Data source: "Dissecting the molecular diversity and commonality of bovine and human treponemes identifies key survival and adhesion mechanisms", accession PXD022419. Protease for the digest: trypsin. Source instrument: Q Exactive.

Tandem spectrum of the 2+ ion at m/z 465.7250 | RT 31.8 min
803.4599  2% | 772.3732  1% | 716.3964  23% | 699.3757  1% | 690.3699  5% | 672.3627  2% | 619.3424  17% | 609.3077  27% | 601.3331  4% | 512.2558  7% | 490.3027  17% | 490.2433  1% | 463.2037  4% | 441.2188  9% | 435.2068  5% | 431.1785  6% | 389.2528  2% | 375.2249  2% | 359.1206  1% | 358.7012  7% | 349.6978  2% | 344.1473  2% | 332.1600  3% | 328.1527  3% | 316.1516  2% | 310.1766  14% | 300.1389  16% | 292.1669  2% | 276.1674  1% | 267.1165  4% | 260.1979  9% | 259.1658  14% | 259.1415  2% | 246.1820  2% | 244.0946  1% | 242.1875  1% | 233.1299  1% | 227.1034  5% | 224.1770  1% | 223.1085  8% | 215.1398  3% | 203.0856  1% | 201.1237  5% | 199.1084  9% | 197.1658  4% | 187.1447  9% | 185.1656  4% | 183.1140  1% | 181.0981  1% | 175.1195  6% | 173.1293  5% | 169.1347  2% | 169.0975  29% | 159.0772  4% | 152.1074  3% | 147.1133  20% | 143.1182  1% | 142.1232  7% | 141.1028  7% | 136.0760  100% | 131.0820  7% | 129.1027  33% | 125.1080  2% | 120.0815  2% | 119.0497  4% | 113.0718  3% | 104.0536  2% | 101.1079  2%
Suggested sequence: ASYPAMYK (99%)
Formula: C43H63N9O12S | Monoisotopic mass: 929.4317 Da | Cleavages seen: 6 of 7 | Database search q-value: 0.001 | Protein match: phosphoenolpyruvate mutase (HNP76_000622, A0A7W8G7F6) | Residues: 394-401
Identified fragments: immonium K = 101.1079 | immonium M = 104.0536 | y1-H2O = 129.1027 | a2 = 131.0820 | immonium Y = 136.0760 | y1 = 147.1133 | b2 = 159.0772 | y2-H2O = 292.1669 | internal PAM = 300.1389 | y2 = 310.1766 | internal YPA = 332.1600 | y3 = 441.2188 | internal YPAM = 463.2037 | y4 = 512.2558 | y5 = 609.3077 | y6 = 772.3732
Apparently also in the isolation window: KISIDDIK/2 at m/z 466.28, with b2 = 242.1875 | y2 = 260.1979 | y3 = 375.2249 | b6 = 672.3627 | y6 = 690.3699 | y7 = 803.4599